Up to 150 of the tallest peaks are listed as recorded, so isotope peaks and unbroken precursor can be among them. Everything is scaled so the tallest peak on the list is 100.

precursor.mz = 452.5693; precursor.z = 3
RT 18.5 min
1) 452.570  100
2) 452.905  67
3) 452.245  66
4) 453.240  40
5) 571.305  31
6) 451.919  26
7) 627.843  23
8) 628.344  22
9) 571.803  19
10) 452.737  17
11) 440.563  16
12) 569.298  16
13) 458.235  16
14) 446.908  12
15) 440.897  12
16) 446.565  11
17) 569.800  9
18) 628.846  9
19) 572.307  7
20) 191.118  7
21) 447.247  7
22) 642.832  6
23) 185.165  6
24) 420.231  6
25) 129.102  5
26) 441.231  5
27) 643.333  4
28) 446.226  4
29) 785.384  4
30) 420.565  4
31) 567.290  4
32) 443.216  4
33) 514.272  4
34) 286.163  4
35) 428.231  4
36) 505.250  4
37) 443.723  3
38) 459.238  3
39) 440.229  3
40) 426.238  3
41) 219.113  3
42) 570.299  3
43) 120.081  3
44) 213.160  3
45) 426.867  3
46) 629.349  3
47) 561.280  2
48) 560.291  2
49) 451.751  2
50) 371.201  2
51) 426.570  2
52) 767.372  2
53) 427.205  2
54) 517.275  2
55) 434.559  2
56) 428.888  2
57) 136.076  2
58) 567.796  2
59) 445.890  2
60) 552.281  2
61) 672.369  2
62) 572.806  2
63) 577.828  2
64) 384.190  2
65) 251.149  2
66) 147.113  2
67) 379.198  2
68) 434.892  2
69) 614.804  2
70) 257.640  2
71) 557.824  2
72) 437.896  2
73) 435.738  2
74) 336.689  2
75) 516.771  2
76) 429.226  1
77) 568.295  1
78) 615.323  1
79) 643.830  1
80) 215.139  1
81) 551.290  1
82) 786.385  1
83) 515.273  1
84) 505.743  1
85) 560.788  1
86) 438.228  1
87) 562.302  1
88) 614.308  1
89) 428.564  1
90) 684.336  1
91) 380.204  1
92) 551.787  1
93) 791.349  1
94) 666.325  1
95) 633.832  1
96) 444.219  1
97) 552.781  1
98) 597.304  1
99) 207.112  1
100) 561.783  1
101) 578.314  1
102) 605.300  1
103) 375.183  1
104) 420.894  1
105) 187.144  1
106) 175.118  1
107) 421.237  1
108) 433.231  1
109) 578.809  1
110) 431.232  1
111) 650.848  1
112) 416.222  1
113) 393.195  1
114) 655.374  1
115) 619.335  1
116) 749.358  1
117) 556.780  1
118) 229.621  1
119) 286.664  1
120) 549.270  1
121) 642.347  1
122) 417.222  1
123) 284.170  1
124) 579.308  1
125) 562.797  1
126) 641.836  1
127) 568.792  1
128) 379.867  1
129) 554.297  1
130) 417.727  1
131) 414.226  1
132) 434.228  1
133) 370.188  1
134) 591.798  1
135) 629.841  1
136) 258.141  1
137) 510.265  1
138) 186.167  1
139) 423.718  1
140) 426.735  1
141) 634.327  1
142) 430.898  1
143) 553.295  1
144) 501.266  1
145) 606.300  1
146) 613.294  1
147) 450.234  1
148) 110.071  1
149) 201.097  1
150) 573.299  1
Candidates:
1) AFKYSSTLSSHK: 99%
Mods: none
Molecular formula: C61H94N16O19
Mass error: -1.5 ppm
Intensity explained: 46%
Backbone bonds with an ion: 11 of 11
Measured neutral mass: 1354.686 Da
Ion assignments:
* 110.071 = immonium H
* 120.081 = immonium F
* 129.102 = y1-H2O
* 136.076 = immonium Y
* 147.113 = y1
* 191.118 = a2
* 219.113 = b2
* 229.621 = y4^2
* 284.170 = y2
* 286.163 = y5^2
* 286.664 = y5^2 isotope
* 336.689 = y6^2
* 371.201 = y3
* 379.198 = int(KYS)
* 379.867 = y10^3
* 384.190 = b7-H2O^2
* 393.195 = b7^2
* 423.718 = y8^2
* 428.888 = y11^3
* 429.226 = y11^3 isotope
* 440.229 = y4-H2O
* 446.565 = prec-H2O^3
* 452.570 = prec^3
* 452.905 = prec^3 isotope
* 453.240 = prec^3 2nd isotope
* 458.235 = y4
* 459.238 = y4 isotope
* 505.250 = y9^2
* 510.265 = b4
* 554.297 = y5-NH3
* 560.291 = y10-H2O^2
* 560.788 = y10-H2O^2 isotope
* 569.298 = y10^2
* 569.800 = y10^2 isotope
* 570.299 = y10^2 2nd isotope
* 597.304 = b5
* 605.300 = b11^2
* 633.832 = y11-H2O^2
* 642.832 = y11^2
* 643.333 = y11^2 isotope
* 643.830 = y11^2 2nd isotope
* 666.325 = b6-H2O
* 672.369 = y6
* 684.336 = b6
* 767.372 = b7-H2O
* 785.384 = b7
* 786.385 = b7 isotope

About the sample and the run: The sample: run type: standard. Dissociation method: HCD. Origin: chemical peptide synthesis.